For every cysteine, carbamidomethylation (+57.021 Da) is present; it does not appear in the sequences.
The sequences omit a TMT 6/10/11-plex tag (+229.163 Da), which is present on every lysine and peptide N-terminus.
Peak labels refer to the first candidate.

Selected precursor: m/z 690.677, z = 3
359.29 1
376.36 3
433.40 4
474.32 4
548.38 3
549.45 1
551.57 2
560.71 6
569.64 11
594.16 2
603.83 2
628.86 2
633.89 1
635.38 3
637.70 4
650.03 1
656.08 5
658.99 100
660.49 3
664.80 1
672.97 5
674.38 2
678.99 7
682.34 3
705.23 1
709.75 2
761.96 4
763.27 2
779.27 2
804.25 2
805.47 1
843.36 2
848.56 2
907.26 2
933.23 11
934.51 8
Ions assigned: 569.64 y(10)++, 933.23 b(6)+, 433.40 y(2)+, 761.96 b(13)++, 376.36 y(1)+, 548.38 y(3)+, 635.38 y(4)+, 804.25 b(5)+, 549.45 y(3)+ M+1
Candidate sequences:
- MNESLEPSSSSGSN[+0.9840]GK - 98%
Calculated monoisotopic mass: 2068.9989 Da
Intensity explained: 20%
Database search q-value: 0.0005
Precursor neutral mass: 2069.009 Da
Residues the ladder does not order: M1-L5, P7-G12

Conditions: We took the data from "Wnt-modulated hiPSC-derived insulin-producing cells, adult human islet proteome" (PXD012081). Sample: Homo sapiens. Recorded for this sample: run type: fraction series; material: hiPSC-derived pancreatic endocrine cells and adult pancreatic islets (mixed in TMT pool); extract: basic pH reversed-phase peptide fraction. The proteins had been digested by trypsin. Instrument and fragmentation method: Orbitrap Fusion, CID. Fragments were measured at unit resolution, so match them within 0.5 m/z.